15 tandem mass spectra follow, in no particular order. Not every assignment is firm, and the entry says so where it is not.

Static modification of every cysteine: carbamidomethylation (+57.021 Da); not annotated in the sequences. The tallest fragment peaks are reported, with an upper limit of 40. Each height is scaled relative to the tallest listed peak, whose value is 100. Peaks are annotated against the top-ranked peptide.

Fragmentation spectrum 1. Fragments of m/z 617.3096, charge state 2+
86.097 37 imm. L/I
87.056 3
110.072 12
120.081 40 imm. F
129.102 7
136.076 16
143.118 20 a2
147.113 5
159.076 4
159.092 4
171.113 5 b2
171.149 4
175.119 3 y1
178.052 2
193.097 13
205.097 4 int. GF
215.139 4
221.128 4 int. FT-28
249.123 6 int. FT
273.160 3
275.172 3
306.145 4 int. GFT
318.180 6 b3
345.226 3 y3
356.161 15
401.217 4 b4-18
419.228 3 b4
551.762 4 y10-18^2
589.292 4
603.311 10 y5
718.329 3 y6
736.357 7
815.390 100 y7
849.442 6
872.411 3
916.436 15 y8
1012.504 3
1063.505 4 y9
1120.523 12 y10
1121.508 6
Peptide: IGFTPDEEIGR - confident
Formula: C54H84N14O19 | Precursor error: +0.8 ppm | Stretches of unproven order: I9-G10

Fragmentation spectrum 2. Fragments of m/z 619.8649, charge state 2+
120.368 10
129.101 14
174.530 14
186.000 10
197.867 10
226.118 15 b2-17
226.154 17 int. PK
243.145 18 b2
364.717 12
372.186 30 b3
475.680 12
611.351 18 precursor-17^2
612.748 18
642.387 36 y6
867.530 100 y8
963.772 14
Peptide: NKEPKPVTAVR - probable
Formula: C54H95N17O16 | Precursor error: +0.8 ppm | Stretches of unproven order: N1-K2, P4-K5, P6-R11

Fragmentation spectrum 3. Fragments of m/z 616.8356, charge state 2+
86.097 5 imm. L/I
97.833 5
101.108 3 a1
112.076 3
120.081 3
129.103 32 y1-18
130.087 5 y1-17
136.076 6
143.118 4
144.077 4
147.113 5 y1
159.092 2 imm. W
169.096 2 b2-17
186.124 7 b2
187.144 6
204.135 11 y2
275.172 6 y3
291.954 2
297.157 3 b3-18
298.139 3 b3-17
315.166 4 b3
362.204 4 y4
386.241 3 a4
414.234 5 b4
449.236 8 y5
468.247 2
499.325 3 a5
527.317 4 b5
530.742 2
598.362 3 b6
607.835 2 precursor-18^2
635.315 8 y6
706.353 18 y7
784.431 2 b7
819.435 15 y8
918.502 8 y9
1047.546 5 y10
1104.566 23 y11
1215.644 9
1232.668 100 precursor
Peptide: KGEVIAWSSAGK - confident
Formula: C55H89N15O17 | Precursor error: +0.5 ppm | Stretches of unproven order: none

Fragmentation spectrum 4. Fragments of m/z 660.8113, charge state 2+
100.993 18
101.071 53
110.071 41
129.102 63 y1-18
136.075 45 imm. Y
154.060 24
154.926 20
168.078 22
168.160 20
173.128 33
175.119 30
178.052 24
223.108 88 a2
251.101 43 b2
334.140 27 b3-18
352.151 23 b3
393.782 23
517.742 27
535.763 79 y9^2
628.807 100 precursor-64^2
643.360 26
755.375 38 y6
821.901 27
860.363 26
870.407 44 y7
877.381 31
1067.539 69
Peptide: SYTVDKEFM[Oxidation]GK - probable
Formula: C58H89N13O20S | Precursor error: +1.0 ppm | Stretches of unproven order: S1-Y2, K6-K11

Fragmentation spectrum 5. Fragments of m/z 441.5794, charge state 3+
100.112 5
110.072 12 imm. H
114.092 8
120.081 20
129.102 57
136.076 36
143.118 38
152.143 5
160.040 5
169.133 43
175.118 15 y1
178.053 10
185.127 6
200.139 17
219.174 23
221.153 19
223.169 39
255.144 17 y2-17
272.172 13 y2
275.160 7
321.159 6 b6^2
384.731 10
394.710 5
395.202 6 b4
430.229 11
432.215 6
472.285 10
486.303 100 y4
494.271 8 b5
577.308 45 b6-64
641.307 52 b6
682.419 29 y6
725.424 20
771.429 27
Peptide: SIHGVM[Oxidation]PVTIPR - confident
Formula: C58H99N17O16S | Precursor error: -1.0 ppm | Stretches of unproven order: S1-G4, P7-V8, T9-I10

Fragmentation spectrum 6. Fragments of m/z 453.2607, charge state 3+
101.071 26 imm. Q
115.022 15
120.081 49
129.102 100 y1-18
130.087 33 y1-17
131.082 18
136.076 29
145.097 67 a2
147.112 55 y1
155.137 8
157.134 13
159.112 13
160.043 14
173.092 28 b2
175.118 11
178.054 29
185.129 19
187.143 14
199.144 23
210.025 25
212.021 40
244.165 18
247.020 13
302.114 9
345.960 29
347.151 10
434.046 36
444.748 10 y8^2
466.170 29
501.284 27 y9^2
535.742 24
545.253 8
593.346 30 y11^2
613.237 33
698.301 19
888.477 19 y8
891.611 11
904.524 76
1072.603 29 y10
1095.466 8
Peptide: TALALGQKEDALK - probable
Formula: C59H104N16O20 | Precursor error: -0.7 ppm | Stretches of unproven order: T1-A2, G6-L12

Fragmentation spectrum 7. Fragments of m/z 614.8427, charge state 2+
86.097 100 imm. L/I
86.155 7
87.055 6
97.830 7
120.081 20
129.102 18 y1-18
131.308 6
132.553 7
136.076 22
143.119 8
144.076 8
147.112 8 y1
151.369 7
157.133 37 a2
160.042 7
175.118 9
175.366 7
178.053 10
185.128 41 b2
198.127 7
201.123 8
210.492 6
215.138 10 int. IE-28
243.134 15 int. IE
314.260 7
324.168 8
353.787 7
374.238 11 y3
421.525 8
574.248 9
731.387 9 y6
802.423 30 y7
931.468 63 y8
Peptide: ALIEADIEVQK - confident
Formula: C54H93N13O19 | Precursor error: -0.2 ppm | Stretches of unproven order: A1-L2, D6-E8, V9-Q10

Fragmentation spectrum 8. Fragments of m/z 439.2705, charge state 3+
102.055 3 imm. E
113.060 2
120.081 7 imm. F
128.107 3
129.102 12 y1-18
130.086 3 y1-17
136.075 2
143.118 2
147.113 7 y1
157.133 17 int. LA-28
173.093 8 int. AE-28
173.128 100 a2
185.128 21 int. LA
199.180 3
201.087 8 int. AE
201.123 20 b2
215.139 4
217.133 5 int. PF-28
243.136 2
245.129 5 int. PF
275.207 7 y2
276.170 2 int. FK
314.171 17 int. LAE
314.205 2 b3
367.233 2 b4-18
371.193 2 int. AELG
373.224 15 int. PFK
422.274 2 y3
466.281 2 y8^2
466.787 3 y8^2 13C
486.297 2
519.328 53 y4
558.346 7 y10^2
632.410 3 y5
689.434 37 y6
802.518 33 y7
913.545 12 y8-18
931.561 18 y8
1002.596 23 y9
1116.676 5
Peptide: SLLAELGLPFKK - confident
Formula: C63H106N14O16 | Precursor error: -1.1 ppm | Stretches of unproven order: S1-L2

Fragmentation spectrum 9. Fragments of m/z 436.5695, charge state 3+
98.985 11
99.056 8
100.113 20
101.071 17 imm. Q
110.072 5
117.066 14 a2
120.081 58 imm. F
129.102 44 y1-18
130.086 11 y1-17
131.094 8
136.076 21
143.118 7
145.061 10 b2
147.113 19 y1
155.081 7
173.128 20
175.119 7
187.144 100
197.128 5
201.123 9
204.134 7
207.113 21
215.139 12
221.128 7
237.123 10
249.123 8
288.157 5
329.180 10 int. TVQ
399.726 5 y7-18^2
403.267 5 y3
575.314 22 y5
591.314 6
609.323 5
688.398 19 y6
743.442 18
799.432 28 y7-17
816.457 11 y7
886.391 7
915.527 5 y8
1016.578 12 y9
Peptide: GSFTVQIGDQKK - confident
Formula: C57H94N16O19 | Precursor error: -1.1 ppm | Stretches of unproven order: G1-S2, G8-D9, Q10-K11

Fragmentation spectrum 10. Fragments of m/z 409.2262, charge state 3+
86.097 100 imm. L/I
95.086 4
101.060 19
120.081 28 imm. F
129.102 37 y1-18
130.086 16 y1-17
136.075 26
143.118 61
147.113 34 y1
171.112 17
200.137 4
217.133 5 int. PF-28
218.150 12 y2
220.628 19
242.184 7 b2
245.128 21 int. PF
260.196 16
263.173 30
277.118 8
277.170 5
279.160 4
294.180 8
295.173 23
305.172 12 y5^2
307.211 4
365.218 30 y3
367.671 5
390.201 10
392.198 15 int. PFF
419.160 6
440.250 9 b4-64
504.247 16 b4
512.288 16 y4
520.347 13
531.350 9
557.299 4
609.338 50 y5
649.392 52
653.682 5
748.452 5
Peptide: LKDM[Oxidation]LPFFAK - confident
Formula: C59H92N12O14S | Precursor error: -0.7 ppm | Stretches of unproven order: L1-K2, D3-M4

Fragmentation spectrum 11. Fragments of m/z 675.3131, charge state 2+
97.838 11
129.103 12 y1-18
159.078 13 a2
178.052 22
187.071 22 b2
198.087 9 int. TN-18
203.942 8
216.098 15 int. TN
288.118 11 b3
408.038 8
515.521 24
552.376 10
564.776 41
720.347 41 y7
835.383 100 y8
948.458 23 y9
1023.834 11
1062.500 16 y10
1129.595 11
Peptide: GETNIDGTTNAEK - probable
Formula: C53H88N16O25 | Precursor error: +0.7 ppm | Stretches of unproven order: G1-E2, G7-K13

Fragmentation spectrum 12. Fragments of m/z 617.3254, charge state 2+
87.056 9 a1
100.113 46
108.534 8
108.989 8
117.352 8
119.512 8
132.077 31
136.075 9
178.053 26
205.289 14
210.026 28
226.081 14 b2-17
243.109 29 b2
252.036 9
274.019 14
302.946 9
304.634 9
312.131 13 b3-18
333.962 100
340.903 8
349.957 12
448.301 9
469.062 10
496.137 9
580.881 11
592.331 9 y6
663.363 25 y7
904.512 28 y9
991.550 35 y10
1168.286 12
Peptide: NQSIQAGTSISK - probable
Formula: C50H88N16O20 | Precursor error: +0.1 ppm | Stretches of unproven order: N1-Q2, I4-Q5, G7-K12

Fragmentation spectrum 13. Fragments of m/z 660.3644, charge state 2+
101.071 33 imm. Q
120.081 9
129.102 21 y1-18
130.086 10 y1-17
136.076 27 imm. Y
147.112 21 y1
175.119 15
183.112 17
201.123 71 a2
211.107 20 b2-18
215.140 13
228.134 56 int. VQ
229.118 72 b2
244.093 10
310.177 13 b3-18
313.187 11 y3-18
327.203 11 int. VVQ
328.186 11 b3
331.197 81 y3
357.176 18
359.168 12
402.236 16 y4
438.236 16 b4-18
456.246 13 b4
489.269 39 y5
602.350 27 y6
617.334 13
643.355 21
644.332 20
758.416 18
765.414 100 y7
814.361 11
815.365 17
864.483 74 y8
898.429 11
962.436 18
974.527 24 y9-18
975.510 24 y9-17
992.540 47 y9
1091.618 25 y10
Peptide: EVVQVYLSAPSK - confident
Formula: C60H98N14O19 | Precursor error: +0.7 ppm | Stretches of unproven order: E1-V2, P10-S11

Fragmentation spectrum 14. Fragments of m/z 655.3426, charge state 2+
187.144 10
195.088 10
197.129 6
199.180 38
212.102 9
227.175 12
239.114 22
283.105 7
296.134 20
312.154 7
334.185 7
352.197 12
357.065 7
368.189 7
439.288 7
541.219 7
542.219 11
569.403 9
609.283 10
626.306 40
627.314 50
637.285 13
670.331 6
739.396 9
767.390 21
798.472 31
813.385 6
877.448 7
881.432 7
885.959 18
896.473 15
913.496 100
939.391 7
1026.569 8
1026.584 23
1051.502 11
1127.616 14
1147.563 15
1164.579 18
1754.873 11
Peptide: unidentified

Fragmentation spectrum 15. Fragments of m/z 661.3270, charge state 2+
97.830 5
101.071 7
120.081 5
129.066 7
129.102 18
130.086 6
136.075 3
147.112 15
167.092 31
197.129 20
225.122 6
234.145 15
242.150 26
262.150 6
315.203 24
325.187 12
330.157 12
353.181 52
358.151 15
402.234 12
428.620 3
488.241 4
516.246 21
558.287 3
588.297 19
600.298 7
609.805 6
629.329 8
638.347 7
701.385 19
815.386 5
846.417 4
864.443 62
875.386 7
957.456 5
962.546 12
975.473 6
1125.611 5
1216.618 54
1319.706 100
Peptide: unassigned

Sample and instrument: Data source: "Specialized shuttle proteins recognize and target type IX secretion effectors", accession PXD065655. Sampled organism(s): Flavobacterium johnsoniae. The peptides result from digestion with trypsin. Run on Q Exactive Plus. These are deconvoluted peaks, so an ion of higher charge, the precursor included, can appear at its 1+ m/z.